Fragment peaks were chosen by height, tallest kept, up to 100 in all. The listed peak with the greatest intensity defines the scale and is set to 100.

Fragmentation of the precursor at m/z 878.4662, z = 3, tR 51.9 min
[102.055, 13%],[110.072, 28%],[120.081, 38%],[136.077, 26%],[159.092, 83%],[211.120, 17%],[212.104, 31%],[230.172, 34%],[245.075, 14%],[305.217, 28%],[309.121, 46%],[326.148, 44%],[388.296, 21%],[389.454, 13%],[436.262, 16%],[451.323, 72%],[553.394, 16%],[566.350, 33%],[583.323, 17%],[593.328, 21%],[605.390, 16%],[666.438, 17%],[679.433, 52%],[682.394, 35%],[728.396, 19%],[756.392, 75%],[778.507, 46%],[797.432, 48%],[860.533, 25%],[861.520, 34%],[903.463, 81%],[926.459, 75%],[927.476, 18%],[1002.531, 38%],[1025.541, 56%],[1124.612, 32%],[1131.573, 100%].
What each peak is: E immonium at 102.055; F immonium at 120.081; whole tag at 305.217; b1 at 436.262; y1 at 451.323; y2 at 566.350; b2 at 583.323; y3 at 679.433; b3 at 682.394; y4 at 778.507; b4 at 797.432; y5-NH3 at 860.533; b5 at 926.459; b6 at 1025.541; b7 at 1124.612
Sequences that fit:
* [+304.2071]-MFVDEVVTGQEC[+57.0215]GVVLDK[+304.2071] (prob. 99%)
Error: +1.1 ppm
Share of listed intensity explained: 43%
Bonds covered: 11 of 17
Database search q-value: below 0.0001
Organism: Mus musculus
Order taken from the database: T8-V14

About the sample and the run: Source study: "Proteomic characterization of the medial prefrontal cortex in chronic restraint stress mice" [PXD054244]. The sample analysed here came from Mus musculus. Conditions of this sample: material: medial prefrontal cortex. Digestion protease: trypsin. Instrument of acquisition: Orbitrap Fusion Lumos.